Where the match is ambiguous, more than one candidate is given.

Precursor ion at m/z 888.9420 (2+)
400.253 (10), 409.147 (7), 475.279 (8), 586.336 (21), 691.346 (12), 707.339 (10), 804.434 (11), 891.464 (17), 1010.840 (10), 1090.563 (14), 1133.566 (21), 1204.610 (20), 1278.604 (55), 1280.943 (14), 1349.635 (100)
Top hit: unidentified
Observed mass: 1775.869 Da

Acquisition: Sample species: Arabidopsis thaliana. Conditions of this sample: strain: Col-0; time: 2.5 weeks growth; medium: soil, 16 hour photoperiod. The protein sample was treated with trypsin for digestion. Data were collected on Q Exactive.